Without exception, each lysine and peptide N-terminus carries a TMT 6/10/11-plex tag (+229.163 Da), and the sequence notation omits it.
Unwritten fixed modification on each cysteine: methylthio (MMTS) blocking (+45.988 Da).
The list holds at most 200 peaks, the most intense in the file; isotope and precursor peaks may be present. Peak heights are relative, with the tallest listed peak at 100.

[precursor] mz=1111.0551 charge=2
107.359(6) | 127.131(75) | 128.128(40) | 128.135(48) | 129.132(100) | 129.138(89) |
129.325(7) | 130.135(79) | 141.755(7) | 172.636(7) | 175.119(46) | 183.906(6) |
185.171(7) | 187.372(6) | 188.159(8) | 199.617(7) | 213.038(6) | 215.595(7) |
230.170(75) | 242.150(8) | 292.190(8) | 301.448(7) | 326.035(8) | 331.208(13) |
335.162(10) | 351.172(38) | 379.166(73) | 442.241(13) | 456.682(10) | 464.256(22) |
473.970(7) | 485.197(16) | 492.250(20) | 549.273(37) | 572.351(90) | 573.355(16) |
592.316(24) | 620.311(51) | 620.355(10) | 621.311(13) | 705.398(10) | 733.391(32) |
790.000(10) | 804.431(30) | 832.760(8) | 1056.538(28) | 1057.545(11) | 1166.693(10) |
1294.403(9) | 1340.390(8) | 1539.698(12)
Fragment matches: y1 = 175.119 | y3 = 331.208 | y5 = 572.351 | y11 = 1056.538 | b1 = 379.166 | b2 = 492.250 | b3 = 549.273 | b4 = 620.311 | b5 = 733.391 | b6 = 804.431 | y4-NH3 = 442.241 | a1 = 351.172 | a2 = 464.256 | a4 = 592.316 | a5 = 705.398 | internal LQ = 242.150 | internal PGAGSD = 485.197 | cleaved tag = 230.170 | reporter = 127.131 | reporter = 128.128 | reporter = 128.135 | reporter = 129.132 | reporter = 129.138 | reporter = 130.135 | y5 iso1 = 573.355 | b4 iso1 = 621.311 | y11 iso1 = 1057.545
Peptide matches:
1. CIGAIAMTEPGAGSDLQGVR - 99%
PTMs: only the fixed ones
Calculated monoisotopic mass: 2220.0904 Da
Precursor error: +2.4 ppm
Intensity explained: 85%
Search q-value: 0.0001

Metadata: Species sampled: Oryctolagus cuniculus. Sample details: strain: New Zealand White; material: left ventricular myocardium; tmt channels: daunorubicin-treated and saline control, 3 animals each. The sample was digested using trypsin. Instrument: Q Exactive; fragmentation: HCD.